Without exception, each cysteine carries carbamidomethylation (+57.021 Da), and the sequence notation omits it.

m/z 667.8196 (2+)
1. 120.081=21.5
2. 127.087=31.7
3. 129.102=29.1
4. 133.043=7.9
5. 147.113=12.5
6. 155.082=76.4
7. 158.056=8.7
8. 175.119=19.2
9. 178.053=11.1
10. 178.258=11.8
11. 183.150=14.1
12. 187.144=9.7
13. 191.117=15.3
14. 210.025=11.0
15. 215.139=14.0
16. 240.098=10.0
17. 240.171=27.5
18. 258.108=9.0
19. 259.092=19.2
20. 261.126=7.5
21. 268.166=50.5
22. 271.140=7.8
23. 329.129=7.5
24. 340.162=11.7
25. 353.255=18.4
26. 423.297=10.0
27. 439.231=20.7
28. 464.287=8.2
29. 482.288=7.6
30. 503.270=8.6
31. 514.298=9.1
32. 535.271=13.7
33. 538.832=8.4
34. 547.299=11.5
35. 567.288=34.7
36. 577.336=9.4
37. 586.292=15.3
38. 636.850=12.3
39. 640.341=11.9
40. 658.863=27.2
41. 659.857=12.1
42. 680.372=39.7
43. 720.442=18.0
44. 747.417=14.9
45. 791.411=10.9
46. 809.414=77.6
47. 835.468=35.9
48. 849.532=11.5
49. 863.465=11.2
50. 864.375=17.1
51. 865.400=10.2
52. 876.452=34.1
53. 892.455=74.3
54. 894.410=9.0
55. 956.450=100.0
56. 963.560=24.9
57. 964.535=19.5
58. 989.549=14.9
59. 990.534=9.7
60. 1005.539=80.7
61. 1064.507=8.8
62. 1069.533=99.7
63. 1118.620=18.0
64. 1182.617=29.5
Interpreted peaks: 175.119 -> y(1); 864.375 -> y(7); 586.292 -> y(5); 340.162 -> b(3)-H2O; 1064.507 -> y(9); 158.056 -> b(1); 271.140 -> b(2)
Proposed sequence: [Carbamyl]-NLSIYDGPEQR (unlikely)
Precursor neutral mass: 1333.625 Da

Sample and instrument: Sample species: Mus musculus. Digestion protease: trypsin. Acquisition details: instrument Orbitrap Fusion Lumos, fragmentation HCD.